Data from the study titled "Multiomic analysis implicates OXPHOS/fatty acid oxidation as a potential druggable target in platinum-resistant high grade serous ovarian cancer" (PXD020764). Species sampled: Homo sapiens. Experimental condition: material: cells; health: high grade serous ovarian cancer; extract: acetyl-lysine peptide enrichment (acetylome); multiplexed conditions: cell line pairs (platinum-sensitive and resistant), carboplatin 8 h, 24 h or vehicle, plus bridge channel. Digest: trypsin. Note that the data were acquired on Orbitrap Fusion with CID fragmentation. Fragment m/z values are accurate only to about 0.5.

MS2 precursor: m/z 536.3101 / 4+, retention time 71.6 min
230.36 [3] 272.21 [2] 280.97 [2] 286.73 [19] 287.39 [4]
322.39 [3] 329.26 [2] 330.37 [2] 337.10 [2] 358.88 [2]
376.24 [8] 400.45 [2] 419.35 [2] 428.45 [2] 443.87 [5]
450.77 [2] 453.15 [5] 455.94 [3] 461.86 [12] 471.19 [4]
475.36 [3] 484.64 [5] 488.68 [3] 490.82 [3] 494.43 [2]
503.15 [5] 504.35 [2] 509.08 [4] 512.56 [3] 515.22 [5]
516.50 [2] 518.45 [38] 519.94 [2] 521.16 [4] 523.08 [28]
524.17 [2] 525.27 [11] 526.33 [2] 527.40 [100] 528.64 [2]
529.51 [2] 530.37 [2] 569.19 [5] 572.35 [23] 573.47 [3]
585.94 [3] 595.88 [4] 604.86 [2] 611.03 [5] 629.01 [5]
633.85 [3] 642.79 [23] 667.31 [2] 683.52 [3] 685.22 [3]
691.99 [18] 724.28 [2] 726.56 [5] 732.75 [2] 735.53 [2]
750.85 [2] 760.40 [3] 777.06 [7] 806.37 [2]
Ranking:
1) [TMT6plex]-DGLQNEK[Acetyl]NIVSTPVK[TMT6plex] (confidence 99%)
Mods: a TMT 6/10/11-plex tag on the N-terminus, acetylation on K7 and a TMT 6/10/11-plex tag on K15 | Mass error: +0.7 ppm | Bond coverage: 9 of 14 | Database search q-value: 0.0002 | Protein: Hydroxymethylglutaryl-CoA lyase, mitochondrial (HMGCL, P35914) | Location: 42-56 | Species: Homo sapiens | Measured neutral mass: 2141.211 Da | Stretches of unproven order: D1-L3, Q4-E6, K7-N8
Fragment annotation: y3++ (286.73), y1 (376.24), y2 (475.36), b3 (515.22), y3 (572.35), y3 isotope (573.47), b8++ (585.94), y9++ (629.01), b9++ (642.79), b10++ (691.99), b11++ (735.53), y5 (760.40)